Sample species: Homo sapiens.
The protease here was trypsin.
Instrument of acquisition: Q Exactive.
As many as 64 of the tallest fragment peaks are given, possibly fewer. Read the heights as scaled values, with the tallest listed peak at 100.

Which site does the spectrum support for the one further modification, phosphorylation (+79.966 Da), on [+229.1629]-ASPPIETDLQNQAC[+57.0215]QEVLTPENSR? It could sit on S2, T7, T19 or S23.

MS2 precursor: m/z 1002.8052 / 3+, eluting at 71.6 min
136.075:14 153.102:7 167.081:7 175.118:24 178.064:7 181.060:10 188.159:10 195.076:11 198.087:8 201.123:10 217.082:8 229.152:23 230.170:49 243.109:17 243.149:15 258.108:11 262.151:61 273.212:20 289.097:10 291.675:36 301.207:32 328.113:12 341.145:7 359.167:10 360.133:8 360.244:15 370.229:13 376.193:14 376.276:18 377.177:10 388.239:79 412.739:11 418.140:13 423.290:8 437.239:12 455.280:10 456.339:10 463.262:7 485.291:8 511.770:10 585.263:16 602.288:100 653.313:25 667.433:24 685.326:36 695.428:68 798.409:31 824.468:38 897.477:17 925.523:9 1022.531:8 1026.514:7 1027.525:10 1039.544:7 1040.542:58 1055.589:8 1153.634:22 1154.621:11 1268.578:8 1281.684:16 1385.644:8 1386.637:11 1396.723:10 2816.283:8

It is T19, and not S23, that fits y2+ at 262.151, y3+ at 376.193 and y5+ at 602.288. Evidence: b8+ at 1040.542, b9+ at 1153.634 and b10+ at 1281.684. Fits T19. Does not fit T7. b2+ at 388.239, b5+ at 695.428 and b8+ at 1040.542 will fit T19 but will not fit S2. site: T19 | peptide: [+229.1629]-ASPPIETDLQNQAC[+57.0215]QEVLT[+79.9663]PENSR.

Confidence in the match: 99%
Ions assigned: {"175.118": "y1+", "217.082": "int(TD)", "230.170": "whole tag", "243.109": "int(QN)", "258.108": "int(QE)", "262.151": "y2+", "273.212": "a1+", "289.097": "int(C[+57.0215]Q)", "301.207": "b1+", "341.145": "int(PEN)", "359.167": "y3-NH3+", "360.133": "int(QAC[+57.0215])", "360.244": "a2+", "370.229": "b2-H2O+", "376.193": "y3+", "388.239": "b2+", "418.140": "int(C[+57.0215]QE)", "437.239": "int(PPIE)", "485.291": "b3+", "585.263": "y5-NH3+", "602.288": "y5+", "653.313": "int(PPIETD)", "667.433": "a5+", "685.326": "y6-H3PO4+", "695.428": "b5+", "798.409": "y7-H3PO4+", "824.468": "b6+", "897.477": "y8-H3PO4+", "925.523": "b7+", "1022.531": "b8-H2O+", "1026.514": "y9-H3PO4+", "1040.542": "b8+", "1153.634": "b9+", "1281.684": "b10+", "1385.644": "y12-H3PO4+", "1386.637": "y12-H3PO4+ isotope"}